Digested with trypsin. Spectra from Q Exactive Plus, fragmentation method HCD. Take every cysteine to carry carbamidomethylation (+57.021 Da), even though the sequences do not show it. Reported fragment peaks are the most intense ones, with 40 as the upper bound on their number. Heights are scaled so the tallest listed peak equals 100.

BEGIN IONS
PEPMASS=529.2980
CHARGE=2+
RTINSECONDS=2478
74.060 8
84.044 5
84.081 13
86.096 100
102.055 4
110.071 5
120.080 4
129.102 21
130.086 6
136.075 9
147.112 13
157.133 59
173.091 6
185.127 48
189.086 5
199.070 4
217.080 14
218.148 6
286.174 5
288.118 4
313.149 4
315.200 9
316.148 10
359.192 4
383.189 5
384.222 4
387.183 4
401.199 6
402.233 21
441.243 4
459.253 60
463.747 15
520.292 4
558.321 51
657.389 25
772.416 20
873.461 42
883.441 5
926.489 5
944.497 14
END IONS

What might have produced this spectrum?
LATDVVGPSAK
ID confidence: 99%

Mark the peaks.
74.060  imm T
84.081  imm K-NH3
86.096  imm L/I
129.102  y1-H2O
130.086  y1-NH3
147.112  y1
157.133  a2
173.091  AT internal
185.127  b2
189.086  TD-CO internal
199.070  TD-H2O internal
217.080  TD internal
218.148  y2
286.174  b3
288.118  ATD internal
313.149  GPSA internal
316.148  TDV internal
383.189  b4-H2O
384.222  y4-H2O
387.183  ATDV internal
401.199  b4
402.233  y4
441.243  y5-H2O
459.253  y5
463.747  y10-H2O²⁺
520.292  parent-H2O²⁺
558.321  y6
657.389  y7
772.416  y8
873.461  y9
926.489  y10-H2O
944.497  y10